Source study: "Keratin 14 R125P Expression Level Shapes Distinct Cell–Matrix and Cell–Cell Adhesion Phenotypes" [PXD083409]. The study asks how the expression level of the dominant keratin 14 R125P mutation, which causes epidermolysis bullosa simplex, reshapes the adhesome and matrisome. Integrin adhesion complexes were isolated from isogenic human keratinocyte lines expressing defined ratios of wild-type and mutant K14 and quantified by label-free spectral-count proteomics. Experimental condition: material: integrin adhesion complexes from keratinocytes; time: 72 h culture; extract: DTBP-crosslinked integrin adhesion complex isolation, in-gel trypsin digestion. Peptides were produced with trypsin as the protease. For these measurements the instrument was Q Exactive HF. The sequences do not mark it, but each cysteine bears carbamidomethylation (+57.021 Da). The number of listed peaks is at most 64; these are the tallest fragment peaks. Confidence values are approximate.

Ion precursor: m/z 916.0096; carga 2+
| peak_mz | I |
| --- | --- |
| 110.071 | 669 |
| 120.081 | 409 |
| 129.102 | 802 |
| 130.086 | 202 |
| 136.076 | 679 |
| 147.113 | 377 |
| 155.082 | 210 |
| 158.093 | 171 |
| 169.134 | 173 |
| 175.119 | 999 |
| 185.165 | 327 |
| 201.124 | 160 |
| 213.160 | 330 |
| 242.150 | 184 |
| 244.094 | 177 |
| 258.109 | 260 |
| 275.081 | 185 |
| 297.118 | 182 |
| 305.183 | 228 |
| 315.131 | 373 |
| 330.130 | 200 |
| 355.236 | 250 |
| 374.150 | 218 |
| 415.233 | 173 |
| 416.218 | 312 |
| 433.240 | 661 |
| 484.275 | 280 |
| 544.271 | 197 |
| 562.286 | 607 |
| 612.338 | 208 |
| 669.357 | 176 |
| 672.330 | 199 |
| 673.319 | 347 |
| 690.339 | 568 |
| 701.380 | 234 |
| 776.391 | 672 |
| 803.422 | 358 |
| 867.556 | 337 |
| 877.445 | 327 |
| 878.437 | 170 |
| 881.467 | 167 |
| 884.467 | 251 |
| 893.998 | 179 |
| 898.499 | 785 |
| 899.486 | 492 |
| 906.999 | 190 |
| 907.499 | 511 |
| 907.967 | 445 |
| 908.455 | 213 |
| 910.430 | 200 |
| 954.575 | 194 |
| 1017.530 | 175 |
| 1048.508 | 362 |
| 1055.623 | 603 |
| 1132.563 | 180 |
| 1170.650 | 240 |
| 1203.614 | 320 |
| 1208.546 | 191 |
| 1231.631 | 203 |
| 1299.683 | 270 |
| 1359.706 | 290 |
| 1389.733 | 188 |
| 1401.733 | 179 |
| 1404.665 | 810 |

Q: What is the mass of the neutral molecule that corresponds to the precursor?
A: The calculation (m/z − 1.00728) × 2 returns 1830.005 Da.

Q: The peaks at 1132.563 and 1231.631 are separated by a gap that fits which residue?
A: Gap of 99.068 observed, consistent with residue mass 99.068 for valine (V).

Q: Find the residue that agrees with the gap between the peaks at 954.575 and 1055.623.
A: The two peaks differ by 101.048; this matches threonine (T), residue mass 101.048.

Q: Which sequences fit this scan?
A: VLYREDTSPAVLGLAAR, 99%

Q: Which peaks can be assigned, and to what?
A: [(136.08, "imm. Y"), (158.09, "y1-NH3"), (175.12, "y1"), (185.17, "a2"), (213.16, "b2"), (242.15, "int(GLA)"), (355.24, "int(LGLA)"), (701.38, "b13 2+"), (776.39, "b6"), (877.45, "b7"), (907.00, "precursor-H2O 2+"), (907.50, "precursor-NH3 2+"), (954.58, "y10"), (1055.62, "y11"), (1132.56, "b10"), (1170.65, "y12"), (1231.63, "b11"), (1299.68, "y13"), (1401.73, "b13")]

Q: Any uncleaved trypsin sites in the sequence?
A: 1 altogether: after R4.

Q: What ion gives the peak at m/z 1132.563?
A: The peak at m/z 1132.563 is the ion b10, which here means the first 10 residues (VLYREDTSPA), charge 1+.

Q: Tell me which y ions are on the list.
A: y1, y10, y11, y12 and y13.

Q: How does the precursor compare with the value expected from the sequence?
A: Theoretical m/z = 916.0072, thus error = +2.6 ppm.